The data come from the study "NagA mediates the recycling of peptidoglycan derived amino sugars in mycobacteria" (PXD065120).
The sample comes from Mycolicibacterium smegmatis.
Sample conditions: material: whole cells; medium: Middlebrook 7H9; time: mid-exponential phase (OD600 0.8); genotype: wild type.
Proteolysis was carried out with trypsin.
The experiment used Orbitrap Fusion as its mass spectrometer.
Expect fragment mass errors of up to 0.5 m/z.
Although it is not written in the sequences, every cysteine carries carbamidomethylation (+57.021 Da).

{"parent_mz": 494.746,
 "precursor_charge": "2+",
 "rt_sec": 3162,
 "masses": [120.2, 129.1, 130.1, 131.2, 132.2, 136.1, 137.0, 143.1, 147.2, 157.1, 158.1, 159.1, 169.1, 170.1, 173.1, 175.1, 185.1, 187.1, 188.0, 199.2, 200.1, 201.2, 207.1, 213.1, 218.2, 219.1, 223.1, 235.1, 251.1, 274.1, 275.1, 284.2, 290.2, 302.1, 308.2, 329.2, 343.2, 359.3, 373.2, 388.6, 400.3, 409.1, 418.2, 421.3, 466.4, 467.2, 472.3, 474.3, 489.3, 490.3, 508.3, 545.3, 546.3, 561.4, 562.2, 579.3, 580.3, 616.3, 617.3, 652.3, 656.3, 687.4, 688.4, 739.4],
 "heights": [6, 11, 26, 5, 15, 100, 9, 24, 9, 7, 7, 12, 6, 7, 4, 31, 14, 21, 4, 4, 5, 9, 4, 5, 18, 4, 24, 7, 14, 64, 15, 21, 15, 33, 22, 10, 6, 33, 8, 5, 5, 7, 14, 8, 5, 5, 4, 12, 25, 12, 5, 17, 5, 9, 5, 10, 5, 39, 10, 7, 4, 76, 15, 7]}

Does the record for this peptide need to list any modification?
None.

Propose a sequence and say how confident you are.
DWAAADAIR, probability 99%

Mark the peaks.
y1 (175.1) | y3 (359.3) | y4 (474.3) | y5 (545.3) | y6 (616.3) | y7 (687.4) | b2 (302.1) | b3 (373.2) | y1-H2O (157.1) | b2-H2O (284.2) | a2 (274.1) | imm W (159.1) | y5 13C (546.3) | y6 13C (617.3) | y7 13C (688.4)

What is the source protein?
Cysteine--tRNA ligase (cysS, A0R558), residues 443 to 451.

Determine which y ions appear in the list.
y1, y3, y4, y5, y6 and y7.

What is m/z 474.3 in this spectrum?
m/z 474.3 is assigned as y4, that is, the last 4 residues (DAIR), charge 1+.

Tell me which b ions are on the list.
b2 and b3.